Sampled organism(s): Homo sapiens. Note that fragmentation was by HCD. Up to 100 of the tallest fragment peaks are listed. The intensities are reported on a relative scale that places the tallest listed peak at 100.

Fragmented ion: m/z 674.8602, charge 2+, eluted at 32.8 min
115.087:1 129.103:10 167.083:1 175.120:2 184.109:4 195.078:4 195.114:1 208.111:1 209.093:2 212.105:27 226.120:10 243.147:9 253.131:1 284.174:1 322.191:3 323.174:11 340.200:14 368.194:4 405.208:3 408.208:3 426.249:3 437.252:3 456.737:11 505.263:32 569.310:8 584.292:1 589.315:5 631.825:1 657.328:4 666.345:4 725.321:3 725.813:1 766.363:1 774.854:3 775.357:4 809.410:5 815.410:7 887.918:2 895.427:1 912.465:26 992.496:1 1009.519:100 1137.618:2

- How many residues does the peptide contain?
  Its length is 12 residues.

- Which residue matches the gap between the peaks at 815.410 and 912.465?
  They sit 97.055 apart, and that matches proline (P) (residue mass 97.053).

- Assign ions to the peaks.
  y1 175.120 | a2 184.109 | b2-NH3 195.078 | int(PP) 195.114 | b2 212.105 | int(NK) 243.147 | b3-H2O 322.191 | b3-NH3 323.174 | b3 340.200 | y7 2+ 408.208 | y4 426.249 | b4 437.252 | y8 2+ 456.737 | y9 2+ 505.263 | y10 2+ 569.310 | y5 589.315 | p-NH3 2+ 666.345 | y7 815.410 | y8 912.465 | y9-NH3 992.496 | y9 1009.519 | y10 1137.618

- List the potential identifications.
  {"PNKPPPEYPGPR": "firm"}

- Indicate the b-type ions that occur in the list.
  b2, b3 and b4.

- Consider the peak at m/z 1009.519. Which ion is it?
  The peak at m/z 1009.519 is the ion y9, which here means the last 9 residues (PPPEYPGPR), charge 1+.

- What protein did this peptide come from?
  Tyrosine-protein phosphatase non-receptor type 14 (PTPN14, Q15678), residues 745 to 756.